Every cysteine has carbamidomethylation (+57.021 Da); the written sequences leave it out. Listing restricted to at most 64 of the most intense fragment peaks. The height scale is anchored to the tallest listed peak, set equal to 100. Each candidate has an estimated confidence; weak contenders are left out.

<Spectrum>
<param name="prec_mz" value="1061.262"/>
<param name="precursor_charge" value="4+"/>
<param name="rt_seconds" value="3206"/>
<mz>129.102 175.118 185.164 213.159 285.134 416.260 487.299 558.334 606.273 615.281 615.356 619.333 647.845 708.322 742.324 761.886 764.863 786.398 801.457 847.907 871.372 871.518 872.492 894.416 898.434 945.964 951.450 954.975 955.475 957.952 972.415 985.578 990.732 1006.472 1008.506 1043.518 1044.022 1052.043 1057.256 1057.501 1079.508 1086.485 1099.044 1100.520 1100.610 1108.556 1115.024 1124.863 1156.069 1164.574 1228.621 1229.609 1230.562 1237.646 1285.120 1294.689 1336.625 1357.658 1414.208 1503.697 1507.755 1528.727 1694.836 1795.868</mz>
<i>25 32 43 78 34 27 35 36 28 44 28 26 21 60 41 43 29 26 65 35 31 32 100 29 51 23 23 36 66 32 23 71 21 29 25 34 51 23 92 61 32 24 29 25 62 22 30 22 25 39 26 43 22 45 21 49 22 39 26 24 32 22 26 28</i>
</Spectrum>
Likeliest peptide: FHRDADETKEWIEEKNQALNTDNYGHDLASVQALQR
Reliability: 0.99
Alternatives: nothing close
Modifications: none
Chemical formula: C182H277N55O63
Matched intensity: 57%
Protein: Spectrin alpha chain, non-erythrocytic 1 (SPTAN1, Q13813)
Measured neutral mass: 4241.019 Da
Stretches of unproven order: F1-H2, R3-D4, A5-D6, N16-Q17, A18-L19, N20-D22, N23-Y24, S30-V31, L34-Q35
Fragment ions: 872.49 -> y8; 985.58 -> y9; 801.46 -> y7; 1100.61 -> y10; 708.32 -> b11++; 1044.02 -> y19++ 13C; 1294.69 -> y12; 1237.65 -> y11; 615.28 -> b10++; 1229.61 -> y32+++; 742.32 -> b6; 1164.57 -> y21++; 1357.66 -> y24++; 487.30 -> y4; 285.13 -> b2; 1043.52 -> y19++; 957.95 -> b15++; 175.12 -> y1; 871.37 -> b7; 1006.47 -> b16-NH3++; 1099.04 -> y20-NH3++; 764.86 -> b12++; 606.27 -> b10-H2O++; 615.36 -> y5; 416.26 -> y3; 619.33 -> y11++; 1414.21 -> y25++; 786.40 -> y14++; 1228.62 -> y22++; 1156.07 -> y21-NH3++; 1100.52 -> b9; 1086.49 -> b27+++; 951.45 -> y17++; 972.42 -> b8; 1528.73 -> b12; 647.85 -> y12++

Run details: The origin of the sample is Homo sapiens. The sample: clinical group: histologically normal; time: fetal; material: ovary; extract: basic reversed-phase peptide fractionation; method: basic reversed-phase fractionation, LTQ Orbitrap Elite; fraction: 09. For digestion, trypsin was used. Fragmentation type: HCD.